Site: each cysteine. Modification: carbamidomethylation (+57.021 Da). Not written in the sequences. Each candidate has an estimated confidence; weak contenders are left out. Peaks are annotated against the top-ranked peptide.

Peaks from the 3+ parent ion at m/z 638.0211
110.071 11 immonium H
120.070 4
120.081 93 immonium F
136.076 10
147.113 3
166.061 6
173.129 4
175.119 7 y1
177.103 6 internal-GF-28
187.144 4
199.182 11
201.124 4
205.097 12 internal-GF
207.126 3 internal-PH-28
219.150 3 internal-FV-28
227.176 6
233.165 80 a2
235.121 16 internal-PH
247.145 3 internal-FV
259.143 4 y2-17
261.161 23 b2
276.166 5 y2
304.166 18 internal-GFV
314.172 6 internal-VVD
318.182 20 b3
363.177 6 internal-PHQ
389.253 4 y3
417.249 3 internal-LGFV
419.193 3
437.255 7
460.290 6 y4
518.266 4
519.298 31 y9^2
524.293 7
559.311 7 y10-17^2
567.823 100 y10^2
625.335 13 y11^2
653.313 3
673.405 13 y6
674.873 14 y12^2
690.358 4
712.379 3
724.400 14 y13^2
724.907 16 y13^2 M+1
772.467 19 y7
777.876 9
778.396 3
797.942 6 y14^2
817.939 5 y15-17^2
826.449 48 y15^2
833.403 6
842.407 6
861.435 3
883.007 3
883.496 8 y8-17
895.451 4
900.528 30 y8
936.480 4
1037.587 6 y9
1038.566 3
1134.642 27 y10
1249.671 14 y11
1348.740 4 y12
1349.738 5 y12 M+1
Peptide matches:
  FLGFVVDPHQVNVAITR	0.99
Mods: none | Explained intensity: 85% | Bond coverage: 14 of 16 | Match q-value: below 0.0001 | Neutral mass: 1911.041 Da

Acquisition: The specimen is from Mus musculus. Sample details: material: primary myoblasts; genotype: floxed control (Tnf flox); time: 2 days differentiation; extract: nuclear protein fraction. Protease for the digest: trypsin. Acquisition: HCD on Orbitrap Exploris 480.